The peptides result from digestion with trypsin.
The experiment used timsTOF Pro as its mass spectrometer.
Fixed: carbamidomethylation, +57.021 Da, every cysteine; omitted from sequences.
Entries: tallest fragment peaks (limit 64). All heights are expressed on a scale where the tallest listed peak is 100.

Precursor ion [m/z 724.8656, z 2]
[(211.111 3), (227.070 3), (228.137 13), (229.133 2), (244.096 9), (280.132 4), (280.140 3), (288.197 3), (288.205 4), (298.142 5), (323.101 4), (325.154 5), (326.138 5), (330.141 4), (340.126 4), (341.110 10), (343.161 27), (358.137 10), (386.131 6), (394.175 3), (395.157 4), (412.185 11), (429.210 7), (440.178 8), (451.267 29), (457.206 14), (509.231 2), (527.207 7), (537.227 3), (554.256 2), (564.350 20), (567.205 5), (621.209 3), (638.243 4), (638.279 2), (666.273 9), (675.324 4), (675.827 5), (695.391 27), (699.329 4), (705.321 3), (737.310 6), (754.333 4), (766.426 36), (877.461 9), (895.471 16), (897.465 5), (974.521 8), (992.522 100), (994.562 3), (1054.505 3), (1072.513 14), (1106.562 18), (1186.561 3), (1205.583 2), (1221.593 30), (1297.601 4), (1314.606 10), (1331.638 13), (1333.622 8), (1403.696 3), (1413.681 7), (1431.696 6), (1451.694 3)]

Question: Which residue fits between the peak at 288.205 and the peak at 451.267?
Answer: For a gap of 163.062, the match is tyrosine (Y), with residue mass 163.063.

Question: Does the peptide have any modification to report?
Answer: None to report.

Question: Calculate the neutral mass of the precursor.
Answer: First m/z − 1.00728, then × 2: 1447.717 Da.

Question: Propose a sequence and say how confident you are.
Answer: VQDNPEAMIYLR
Chance of being right: 99%
Close rivals: none found

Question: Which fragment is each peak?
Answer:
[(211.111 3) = b_2-NH3+, (227.070 3) = ?, (228.137 13) = b_2+, (229.133 2) = ?, (244.096 9) = ?, (280.132 4) = PEA-H2O internal, (280.140 3) = ?, (288.197 3) = ?, (288.205 4) = y_2+, (298.142 5) = PEA internal, (323.101 4) = ?, (325.154 5) = b_3-H2O+, (326.138 5) = b_3-NH3+, (330.141 4) = ?, (340.126 4) = ?, (341.110 10) = ?, (343.161 27) = b_3+, (358.137 10) = QDN internal, (386.131 6) = ?, (394.175 3) = ?, (395.157 4) = ?, (412.185 11) = NPEA internal, (429.210 7) = a_4+, (440.178 8) = b_4-NH3+, (451.267 29) = y_3+, (457.206 14) = b_4+, (509.231 2) = ?, (527.207 7) = ?, (537.227 3) = b_5-NH3+, (554.256 2) = b_5+, (564.350 20) = y_4+, (567.205 5) = ?, (621.209 3) = ?, (638.243 4) = ?, (638.279 2) = ?, (666.273 9) = b_6-NH3+, (675.324 4) = y_11++, (675.827 5) = y_11++ isotope, (695.391 27) = y_5+, (699.329 4) = ?, (705.321 3) = ?, (737.310 6) = b_7-NH3+, (754.333 4) = b_7+, (766.426 36) = y_6+, (877.461 9) = y_7-H2O+, (895.471 16) = y_7+, (897.465 5) = ?, (974.521 8) = y_8-H2O+, (992.522 100) = y_8+, (994.562 3) = ?, (1054.505 3) = ?, (1072.513 14) = ?, (1106.562 18) = y_9+, (1186.561 3) = ?, (1205.583 2) = ?, (1221.593 30) = y_10+, (1297.601 4) = ?, (1314.606 10) = ?, (1331.638 13) = y_11-H2O+, (1333.622 8) = ?, (1403.696 3) = ?, (1413.681 7) = ?, (1431.696 6) = ?, (1451.694 3) = ?]

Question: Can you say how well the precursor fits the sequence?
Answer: The error is +2.6 ppm relative to the theoretical m/z of 724.8638.

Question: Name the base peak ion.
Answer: You are looking at y_8+ at m/z 992.522, which corresponds to the last 8 residues (PEAMIYLR), charge 1+.

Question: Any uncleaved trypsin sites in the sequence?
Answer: No missed cleavages.

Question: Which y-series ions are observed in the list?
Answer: y2, y3, y4, y5, y6, y7, y8, y9, y10 and y11.